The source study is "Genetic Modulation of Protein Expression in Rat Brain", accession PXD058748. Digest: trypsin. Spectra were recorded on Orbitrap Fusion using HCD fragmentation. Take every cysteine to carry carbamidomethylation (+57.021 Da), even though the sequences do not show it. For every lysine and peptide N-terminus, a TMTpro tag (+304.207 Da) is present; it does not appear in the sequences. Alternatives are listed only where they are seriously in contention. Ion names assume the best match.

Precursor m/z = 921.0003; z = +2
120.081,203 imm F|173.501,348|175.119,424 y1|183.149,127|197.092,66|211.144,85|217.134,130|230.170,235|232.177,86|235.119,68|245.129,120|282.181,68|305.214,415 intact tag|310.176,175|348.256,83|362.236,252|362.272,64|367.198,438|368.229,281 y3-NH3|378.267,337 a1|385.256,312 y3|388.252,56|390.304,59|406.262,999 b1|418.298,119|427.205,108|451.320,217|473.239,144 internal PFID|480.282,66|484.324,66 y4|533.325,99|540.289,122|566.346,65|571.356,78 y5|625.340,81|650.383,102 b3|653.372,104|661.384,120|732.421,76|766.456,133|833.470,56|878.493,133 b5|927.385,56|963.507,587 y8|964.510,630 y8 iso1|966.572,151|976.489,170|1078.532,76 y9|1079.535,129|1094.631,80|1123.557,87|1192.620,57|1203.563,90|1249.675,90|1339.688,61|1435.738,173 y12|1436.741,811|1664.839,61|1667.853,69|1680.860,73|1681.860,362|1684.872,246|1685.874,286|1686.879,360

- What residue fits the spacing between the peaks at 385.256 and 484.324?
  The spacing of 99.068 matches valine (V), whose residue mass is 99.068.

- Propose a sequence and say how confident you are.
  - TPFIDMFNSVPLR (confidence 99%)